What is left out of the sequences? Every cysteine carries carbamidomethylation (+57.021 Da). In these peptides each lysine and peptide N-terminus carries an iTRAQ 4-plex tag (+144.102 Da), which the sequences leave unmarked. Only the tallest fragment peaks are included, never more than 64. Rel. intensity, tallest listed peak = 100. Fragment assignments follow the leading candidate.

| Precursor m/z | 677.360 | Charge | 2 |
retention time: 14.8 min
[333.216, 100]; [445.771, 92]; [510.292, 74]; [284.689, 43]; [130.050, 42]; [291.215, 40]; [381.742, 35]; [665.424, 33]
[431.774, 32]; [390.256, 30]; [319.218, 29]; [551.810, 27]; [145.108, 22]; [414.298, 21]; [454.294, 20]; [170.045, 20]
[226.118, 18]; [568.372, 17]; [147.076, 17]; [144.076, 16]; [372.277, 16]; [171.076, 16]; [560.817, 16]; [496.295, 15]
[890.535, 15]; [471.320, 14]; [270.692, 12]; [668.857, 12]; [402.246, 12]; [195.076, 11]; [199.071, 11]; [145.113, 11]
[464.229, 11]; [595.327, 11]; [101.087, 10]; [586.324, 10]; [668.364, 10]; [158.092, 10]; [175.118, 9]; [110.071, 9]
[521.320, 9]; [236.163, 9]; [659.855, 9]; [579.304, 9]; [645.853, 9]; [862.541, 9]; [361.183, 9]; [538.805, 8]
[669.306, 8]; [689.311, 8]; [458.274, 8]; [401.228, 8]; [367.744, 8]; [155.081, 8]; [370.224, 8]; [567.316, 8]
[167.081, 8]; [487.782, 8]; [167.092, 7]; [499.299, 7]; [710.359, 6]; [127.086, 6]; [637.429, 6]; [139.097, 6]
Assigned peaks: 147.076 is y1, 689.311 is y6, 414.298 is b2, 471.320 is b3, 568.372 is b4, 665.424 is b5, 333.216 is b5^2, 381.742 is b6^2, 890.535 is b7, 445.771 is b7^2, 510.292 is b8^2, 560.817 is b9^2, 130.050 is y1-17, 454.294 is b3-17, 551.810 is b9-18^2, 595.327 is b10-18^2, 637.429 is a5, 862.541 is a7, 668.364 is parent-18^2, 668.857 is parent-17^2, 127.086 is int(GP-28), 155.081 is int(GP), 226.118 is int(PQ)
Candidate sequences:
1. LRGPPPQETSQ - 99%
Calculated monoisotopic mass: 1352.7170 Da
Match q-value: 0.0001
Protein: Isoform 3 of Myosin-11 (MYH11, P35749-3)
Position in protein: 1935-1945
Taxon: Homo sapiens
Stretches of unproven order: L1-R2

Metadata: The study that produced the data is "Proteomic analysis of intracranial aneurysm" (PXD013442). Material from Homo sapiens was analysed. The sample: material: brain vessel tissue; groups in itraq mix: control and three intracranial aneurysm subgroups (pooled). Digestion: trypsin. Fragmentation: HCD; instrument: LTQ Orbitrap.